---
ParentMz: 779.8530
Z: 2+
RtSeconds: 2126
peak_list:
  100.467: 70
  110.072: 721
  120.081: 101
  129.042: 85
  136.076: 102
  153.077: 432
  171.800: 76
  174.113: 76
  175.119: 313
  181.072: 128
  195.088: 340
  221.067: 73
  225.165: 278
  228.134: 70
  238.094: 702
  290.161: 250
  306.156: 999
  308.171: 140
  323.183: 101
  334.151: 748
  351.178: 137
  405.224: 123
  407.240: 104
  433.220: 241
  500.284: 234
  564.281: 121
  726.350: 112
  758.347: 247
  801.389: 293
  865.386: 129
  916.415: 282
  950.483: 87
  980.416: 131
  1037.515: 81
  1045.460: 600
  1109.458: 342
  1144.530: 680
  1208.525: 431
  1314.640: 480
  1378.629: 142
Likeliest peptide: (carb)-HGIVEDWDLM(ox)ER
Reliability: probable, 85%
Theoretical neutral mass: 1557.6882 Da | Backbone bonds with an ion: 8 of 11 | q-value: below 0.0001
Ions assigned:
imm(H): 110.07
a1: 153.08
y1: 175.12
b1: 181.07
b2: 238.09
a3: 323.18
b3: 351.18
y4-CH4SO: 500.28
y4: 564.28
y6-CH4SO: 801.39
y6: 865.39
y7-CH4SO: 916.42
y7: 980.42
y8-CH4SO: 1045.46
y8: 1109.46
y9-CH4SO: 1144.53
y9: 1208.53
y11-CH4SO: 1314.64
y11: 1378.63

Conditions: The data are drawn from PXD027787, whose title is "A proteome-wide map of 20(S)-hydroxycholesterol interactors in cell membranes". Source organism: Mus musculus. The sample: strain: NIH3T3; material: cell lysate; extract: biotinylated 20(S)-hydroxycholesterol probe pulldown. Proteins were digested with trypsin. Fragmentation method: HCD.